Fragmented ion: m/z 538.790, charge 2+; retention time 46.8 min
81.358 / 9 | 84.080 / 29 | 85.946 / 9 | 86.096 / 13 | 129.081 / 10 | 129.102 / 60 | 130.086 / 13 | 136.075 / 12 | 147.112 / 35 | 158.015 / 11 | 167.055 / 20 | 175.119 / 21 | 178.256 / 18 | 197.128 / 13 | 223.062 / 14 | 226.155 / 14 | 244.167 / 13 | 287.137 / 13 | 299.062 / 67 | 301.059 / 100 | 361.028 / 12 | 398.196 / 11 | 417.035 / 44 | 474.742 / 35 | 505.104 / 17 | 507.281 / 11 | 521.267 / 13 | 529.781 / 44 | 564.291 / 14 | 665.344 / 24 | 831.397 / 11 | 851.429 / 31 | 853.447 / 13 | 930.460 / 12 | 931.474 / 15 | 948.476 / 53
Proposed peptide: KPWTGSSSVK (prob. 99%)
Modified residues: none | Elemental formula: C48H77N13O15 | Monoisotopic mass: 1075.5662 Da | Explained intensity: 45% | Backbone bonds with an ion: 7 of 9 | Observed mass: 1075.565 Da | Order not shown by the fragments: none
Annotated peaks:
y1-H2O+: 129.102
y9+: 948.476
precursor-H2O++: 529.781
y1+: 147.112
y9++: 474.742
y8+: 851.429
imm(K-NH3): 84.080
y7+: 665.344
b2+: 226.155
y6+: 564.291
y1-NH3+: 130.086
b9+: 930.460
y5+: 507.281
b8+: 831.397

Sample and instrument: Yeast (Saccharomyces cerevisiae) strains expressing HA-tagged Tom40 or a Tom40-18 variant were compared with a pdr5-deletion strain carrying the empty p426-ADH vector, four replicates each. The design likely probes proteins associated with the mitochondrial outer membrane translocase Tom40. Recorded for this sample: organism: Saccharomyces cerevisiae. Protease used: trypsin. Precursor fragmentation: HCD.